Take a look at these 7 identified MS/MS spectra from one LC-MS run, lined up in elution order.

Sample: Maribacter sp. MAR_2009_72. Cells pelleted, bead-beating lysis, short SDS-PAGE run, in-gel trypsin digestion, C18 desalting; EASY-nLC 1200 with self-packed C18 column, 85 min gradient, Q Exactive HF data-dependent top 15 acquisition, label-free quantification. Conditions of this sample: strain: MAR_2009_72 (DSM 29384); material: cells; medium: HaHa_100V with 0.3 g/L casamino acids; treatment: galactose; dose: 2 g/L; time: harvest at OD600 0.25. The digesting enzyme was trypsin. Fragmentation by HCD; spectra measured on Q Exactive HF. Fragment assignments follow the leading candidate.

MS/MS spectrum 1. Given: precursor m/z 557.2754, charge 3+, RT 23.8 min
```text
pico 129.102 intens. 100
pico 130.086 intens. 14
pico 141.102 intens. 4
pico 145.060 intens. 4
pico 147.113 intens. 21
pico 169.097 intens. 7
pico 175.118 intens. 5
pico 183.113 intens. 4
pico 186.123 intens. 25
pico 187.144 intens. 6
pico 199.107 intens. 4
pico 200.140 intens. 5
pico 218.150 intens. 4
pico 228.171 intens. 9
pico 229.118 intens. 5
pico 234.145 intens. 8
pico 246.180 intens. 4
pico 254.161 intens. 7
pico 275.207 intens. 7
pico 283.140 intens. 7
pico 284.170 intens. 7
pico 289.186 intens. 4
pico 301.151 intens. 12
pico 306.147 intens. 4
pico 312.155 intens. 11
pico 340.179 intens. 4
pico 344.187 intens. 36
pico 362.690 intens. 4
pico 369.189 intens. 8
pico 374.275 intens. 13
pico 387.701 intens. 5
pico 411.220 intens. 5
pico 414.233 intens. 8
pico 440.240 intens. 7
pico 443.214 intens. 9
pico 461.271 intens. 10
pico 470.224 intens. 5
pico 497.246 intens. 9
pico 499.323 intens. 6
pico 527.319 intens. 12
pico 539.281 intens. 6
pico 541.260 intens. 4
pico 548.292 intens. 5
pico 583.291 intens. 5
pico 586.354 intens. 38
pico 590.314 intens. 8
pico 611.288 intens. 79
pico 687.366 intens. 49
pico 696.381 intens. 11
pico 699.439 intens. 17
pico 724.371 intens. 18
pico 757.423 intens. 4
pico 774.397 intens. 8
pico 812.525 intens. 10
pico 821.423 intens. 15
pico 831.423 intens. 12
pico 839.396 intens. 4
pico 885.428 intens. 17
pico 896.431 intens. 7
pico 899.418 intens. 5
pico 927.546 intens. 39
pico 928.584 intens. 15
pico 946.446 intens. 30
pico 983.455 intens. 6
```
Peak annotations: 147.113 (y1) | 218.150 (y2) | 289.186 (y3) | 461.271 (y5) | 590.314 (y6) | 687.366 (y7) | 344.187 (y7(2+)) | 774.397 (y8) | 387.701 (y8(2+)) | 831.423 (y9) | 946.446 (y10) | 254.161 (b2) | 369.189 (b3) | 497.246 (b5) | 611.288 (b6) | 306.147 (b6(2+)) | 724.371 (b7) | 362.690 (b7(2+)) | 839.396 (b8) | 896.431 (b9) | 983.455 (b10) | 129.102 (y1-18) | 130.086 (y1-17) | 200.140 (y2-18) | 583.291 (a6) | 696.381 (a7) | 145.060 (internal-GS) | 229.118 (internal-IN[+0.9840]) | 470.224 (internal-PETAA) | 541.260 (internal-PETAAA)
Assignment: RPDAGNIN[+0.9840]GSPETAAAK
Estimated probability: 0.99
Modified residues: deamidation on N8
Mass error: -1.4 ppm

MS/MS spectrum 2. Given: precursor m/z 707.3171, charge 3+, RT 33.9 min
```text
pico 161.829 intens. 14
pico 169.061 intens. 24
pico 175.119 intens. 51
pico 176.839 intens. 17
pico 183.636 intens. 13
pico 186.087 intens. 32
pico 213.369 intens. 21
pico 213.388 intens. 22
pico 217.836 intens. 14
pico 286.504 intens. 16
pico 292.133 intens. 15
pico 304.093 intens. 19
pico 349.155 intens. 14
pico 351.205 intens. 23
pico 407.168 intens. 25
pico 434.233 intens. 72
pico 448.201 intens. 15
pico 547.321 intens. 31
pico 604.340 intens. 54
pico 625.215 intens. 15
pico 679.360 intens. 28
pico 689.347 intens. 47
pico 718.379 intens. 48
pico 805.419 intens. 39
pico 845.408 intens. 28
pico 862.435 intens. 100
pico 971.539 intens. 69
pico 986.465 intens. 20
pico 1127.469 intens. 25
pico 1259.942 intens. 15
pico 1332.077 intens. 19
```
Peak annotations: 175.119 (y1) | 434.233 (y4) | 547.321 (y5) | 604.340 (y6) | 718.379 (y7) | 805.419 (y8) | 862.435 (y9) | 186.087 (b2) | 349.155 (b3) | 1127.469 (b10) | 845.408 (y9-17) | 169.061 (b2-17)
Assignment: ANYEKEYN[+0.9840]GGMGSNGLTSAR
Estimated probability: 0.90
Modified residues: deamidation on N8
Mass error: +0.9 ppm

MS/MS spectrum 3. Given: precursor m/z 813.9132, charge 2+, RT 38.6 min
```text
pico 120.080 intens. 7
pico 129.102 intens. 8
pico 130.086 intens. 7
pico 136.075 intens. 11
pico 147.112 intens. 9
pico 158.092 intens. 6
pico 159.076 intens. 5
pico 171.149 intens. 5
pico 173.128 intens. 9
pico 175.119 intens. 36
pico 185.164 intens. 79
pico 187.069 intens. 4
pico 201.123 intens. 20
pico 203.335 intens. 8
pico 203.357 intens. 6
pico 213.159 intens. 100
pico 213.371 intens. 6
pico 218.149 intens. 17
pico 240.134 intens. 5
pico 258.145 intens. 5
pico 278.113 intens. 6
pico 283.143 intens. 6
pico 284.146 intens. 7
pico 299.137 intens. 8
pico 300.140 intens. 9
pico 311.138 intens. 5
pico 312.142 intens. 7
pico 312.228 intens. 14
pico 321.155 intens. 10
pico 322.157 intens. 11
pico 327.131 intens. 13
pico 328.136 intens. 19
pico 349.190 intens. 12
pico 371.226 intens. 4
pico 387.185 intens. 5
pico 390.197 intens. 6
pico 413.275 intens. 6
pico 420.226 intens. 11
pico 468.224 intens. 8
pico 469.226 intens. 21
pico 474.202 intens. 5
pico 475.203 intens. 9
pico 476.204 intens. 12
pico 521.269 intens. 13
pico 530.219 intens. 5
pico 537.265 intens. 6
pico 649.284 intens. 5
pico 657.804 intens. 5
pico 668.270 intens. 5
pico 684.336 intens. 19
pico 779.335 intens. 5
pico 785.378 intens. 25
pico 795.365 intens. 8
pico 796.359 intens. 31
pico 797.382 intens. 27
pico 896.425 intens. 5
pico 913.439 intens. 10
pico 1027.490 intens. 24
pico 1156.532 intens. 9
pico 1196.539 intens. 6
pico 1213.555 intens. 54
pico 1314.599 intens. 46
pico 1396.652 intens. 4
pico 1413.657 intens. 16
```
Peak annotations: 147.112 (y1) | 218.149 (y2) | 349.190 (y3) | 420.226 (y4) | 521.269 (y5) | 684.336 (y6) | 785.378 (y7) | 913.439 (y8) | 1027.490 (y9) | 1156.532 (y10) | 1213.555 (y11) | 1314.599 (y12) | 657.804 (y12(2+)) | 1413.657 (y13) | 213.159 (b2) | 312.228 (b3) | 413.275 (b4) | 129.102 (y1-18) | 130.086 (y1-17) | 201.123 (y2-17) | 896.425 (y8-17) | 1196.539 (y11-17) | 649.284 (y12-17(2+)) | 1396.652 (y13-17) | 185.164 (a2) | 159.076 (internal-TG) | 240.134 (internal-VTG-18) | 258.145 (internal-VTG) | 387.185 (internal-VTGE) | 136.075 (immonium Y)
Assignment: LVVTGENQTYTAMAK picked at isotope +1
Estimated probability: 0.99
Modified residues: none

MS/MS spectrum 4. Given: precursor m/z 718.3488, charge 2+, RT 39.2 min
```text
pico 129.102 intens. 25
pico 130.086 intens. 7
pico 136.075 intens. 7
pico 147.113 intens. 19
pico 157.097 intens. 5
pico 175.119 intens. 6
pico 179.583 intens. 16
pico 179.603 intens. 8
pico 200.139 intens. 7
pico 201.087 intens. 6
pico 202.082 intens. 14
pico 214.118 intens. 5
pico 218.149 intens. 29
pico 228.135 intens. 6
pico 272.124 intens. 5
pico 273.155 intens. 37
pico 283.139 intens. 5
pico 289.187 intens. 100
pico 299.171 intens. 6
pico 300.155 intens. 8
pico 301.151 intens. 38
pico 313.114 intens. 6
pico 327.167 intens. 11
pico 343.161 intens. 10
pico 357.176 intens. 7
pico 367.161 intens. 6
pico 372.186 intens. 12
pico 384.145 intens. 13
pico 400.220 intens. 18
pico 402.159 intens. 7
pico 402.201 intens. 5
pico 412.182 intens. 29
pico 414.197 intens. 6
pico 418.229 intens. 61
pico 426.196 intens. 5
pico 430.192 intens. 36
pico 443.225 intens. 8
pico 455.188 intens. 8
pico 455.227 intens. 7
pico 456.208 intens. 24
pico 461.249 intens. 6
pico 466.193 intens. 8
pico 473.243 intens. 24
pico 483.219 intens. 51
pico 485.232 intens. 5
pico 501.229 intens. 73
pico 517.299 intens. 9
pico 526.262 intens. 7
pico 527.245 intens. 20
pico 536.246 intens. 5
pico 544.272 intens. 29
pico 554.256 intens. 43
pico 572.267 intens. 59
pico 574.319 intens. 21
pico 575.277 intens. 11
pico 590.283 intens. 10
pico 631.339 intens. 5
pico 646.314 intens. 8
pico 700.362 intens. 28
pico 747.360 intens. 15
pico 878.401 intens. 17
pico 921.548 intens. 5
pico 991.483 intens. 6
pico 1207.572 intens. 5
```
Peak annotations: 175.119 (y1) | 575.277 (y5) | 646.314 (y6) | 747.360 (y7) | 878.401 (y8) | 991.483 (y9) | 228.135 (b2) | 343.161 (b3) | 426.196 (b4-18) | 200.139 (a2)
Assignment: INDTLMTAPTSDR picked at isotope +1
Estimated probability: 0.90
Modified residues: none

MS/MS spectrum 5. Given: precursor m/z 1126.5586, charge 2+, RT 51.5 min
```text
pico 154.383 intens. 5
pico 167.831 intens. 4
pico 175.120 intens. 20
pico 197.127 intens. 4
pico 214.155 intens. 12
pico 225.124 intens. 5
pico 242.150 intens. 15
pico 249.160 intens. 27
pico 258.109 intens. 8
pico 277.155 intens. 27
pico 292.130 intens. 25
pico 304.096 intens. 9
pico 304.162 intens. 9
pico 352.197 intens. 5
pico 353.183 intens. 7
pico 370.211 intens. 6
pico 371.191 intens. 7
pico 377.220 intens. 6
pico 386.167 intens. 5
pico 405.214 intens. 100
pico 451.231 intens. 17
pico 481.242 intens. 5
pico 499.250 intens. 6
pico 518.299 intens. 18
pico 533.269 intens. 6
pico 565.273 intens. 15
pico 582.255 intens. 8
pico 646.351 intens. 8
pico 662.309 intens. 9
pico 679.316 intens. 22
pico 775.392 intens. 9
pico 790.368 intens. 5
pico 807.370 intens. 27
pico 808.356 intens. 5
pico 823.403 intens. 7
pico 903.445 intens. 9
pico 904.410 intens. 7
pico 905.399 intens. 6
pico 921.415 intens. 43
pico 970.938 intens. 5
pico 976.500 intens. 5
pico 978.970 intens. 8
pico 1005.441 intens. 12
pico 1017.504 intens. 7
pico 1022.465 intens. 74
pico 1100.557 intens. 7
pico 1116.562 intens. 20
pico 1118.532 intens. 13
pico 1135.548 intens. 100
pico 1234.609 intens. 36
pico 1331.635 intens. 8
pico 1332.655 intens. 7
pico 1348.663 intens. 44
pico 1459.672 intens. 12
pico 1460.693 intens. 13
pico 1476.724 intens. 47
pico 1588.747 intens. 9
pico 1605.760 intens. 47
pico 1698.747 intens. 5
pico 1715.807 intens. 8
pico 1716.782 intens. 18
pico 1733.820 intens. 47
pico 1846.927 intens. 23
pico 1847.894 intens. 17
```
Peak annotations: 175.120 (y1) | 304.162 (y2) | 451.231 (y3) | 565.273 (y4) | 679.316 (y5) | 807.370 (y6) | 921.415 (y7) | 1022.465 (y8) | 1135.548 (y9) | 1234.609 (y10) | 1348.663 (y11) | 1476.724 (y12) | 1605.760 (y13) | 1733.820 (y14) | 1846.927 (y15) | 277.155 (b2) | 405.214 (b3) | 518.299 (b4) | 646.351 (b5) | 775.392 (b6) | 903.445 (b7) | 1017.504 (b8) | 1116.562 (b9) | 1005.441 (y8-17) | 1118.532 (y9-17) | 1331.635 (y11-17) | 1459.672 (y12-17) | 1588.747 (y13-17) | 1715.807 (y14-18) | 1716.782 (y14-17) | 978.970 (y16-18(2+)) | 249.160 (a2) | 377.220 (a3) | 214.155 (internal-QI-28) | 242.150 (internal-QI) | 258.109 (internal-QE) | 292.130 (internal-YQ) | 353.183 (internal-IQE-18) | 370.211 (internal-QIQ) | 371.191 (internal-IQE) | 386.167 (internal-QEQ) | 499.250 (internal-QIQE) | 533.269 (internal-YQIQ)
Assignment: IYQIQEQNVLTNQNNFER picked at isotope +1
Estimated probability: 0.99
Modified residues: none

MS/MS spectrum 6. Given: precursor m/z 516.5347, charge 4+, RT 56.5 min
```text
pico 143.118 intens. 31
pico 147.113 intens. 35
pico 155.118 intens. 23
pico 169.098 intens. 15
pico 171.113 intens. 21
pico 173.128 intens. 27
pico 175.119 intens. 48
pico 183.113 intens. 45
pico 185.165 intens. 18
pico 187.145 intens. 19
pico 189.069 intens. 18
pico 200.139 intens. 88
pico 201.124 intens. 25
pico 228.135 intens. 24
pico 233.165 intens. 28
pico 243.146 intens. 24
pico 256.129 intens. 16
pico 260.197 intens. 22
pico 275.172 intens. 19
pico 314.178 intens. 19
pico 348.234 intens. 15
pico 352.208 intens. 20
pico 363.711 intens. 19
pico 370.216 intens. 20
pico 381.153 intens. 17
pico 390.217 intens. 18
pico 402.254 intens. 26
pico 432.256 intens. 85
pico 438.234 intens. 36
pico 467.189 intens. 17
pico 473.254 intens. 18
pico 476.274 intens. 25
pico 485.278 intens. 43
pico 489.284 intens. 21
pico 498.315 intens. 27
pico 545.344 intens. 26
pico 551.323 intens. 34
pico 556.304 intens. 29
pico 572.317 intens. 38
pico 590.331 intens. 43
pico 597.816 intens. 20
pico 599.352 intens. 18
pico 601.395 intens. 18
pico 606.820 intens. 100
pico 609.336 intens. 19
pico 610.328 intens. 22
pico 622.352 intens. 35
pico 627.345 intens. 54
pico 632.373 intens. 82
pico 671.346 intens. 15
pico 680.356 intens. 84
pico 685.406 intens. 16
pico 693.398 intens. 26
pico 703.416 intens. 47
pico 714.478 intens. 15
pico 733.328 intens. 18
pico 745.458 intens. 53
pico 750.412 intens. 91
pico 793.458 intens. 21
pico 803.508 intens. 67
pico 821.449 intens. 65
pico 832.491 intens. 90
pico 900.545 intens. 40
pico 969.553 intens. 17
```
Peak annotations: 175.119 (y1) | 432.256 (y4) | 545.344 (y5) | 632.373 (y6) | 745.458 (y7) | 832.491 (y8) | 969.553 (y9) | 485.278 (y9(2+)) | 606.820 (y12(2+)) | 680.356 (y13(2+)) | 243.146 (b2) | 390.217 (b3) | 489.284 (b4) | 590.331 (b5) | 703.416 (b6) | 352.208 (b6(2+)) | 476.274 (y9-18(2+)) | 597.816 (y12-18(2+)) | 671.346 (y13-18(2+)) | 572.317 (b5-18) | 685.406 (b6-18) | 143.118 (internal-IG-28) | 171.113 (internal-IG) | 173.128 (internal-VT-28) | 183.113 (internal-VT-18) | 201.124 (internal-VT) | 381.153 (internal-GGEH)
Assignment: NKFVTLFGGEHSISIGSIR picked at isotope +1
Estimated probability: 0.99
Modified residues: none

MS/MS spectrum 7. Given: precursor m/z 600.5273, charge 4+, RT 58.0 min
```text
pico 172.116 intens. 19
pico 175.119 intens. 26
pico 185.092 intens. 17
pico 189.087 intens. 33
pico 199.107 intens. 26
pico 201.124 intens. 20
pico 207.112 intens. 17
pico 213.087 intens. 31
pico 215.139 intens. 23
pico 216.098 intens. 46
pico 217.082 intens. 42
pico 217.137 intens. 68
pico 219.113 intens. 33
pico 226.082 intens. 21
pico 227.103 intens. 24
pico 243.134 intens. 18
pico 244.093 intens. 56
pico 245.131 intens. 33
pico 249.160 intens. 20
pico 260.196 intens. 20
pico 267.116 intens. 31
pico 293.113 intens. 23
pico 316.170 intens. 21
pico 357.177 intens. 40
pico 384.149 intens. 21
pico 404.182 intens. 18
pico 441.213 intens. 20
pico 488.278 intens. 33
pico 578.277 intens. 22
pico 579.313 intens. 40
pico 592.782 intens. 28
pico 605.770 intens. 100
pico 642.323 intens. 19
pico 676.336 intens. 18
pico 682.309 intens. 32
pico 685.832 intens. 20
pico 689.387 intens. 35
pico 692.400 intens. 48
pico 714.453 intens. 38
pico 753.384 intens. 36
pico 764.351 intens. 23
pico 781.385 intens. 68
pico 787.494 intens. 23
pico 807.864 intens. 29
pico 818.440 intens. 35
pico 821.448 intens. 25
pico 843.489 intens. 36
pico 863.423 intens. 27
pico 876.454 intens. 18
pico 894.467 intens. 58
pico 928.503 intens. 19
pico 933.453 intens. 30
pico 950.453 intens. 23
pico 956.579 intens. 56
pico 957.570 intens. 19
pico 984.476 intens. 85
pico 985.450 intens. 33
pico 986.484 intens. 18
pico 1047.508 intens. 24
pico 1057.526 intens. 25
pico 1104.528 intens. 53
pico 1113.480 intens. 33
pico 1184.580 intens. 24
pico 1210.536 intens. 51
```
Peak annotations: 441.213 (y3) | 578.277 (y4) | 764.351 (y5) | 1113.480 (y8) | 1210.536 (y9) | 605.770 (y9(2+)) | 404.182 (y9(3+)) | 682.309 (b7) | 781.385 (b8) | 894.467 (b9) | 1057.526 (b10) | 876.454 (b9-18) | 753.384 (a8)
Assignment: ATLSHGDVLYMPEGYWHYMK picked at isotope +1
Estimated probability: 0.90
Modified residues: none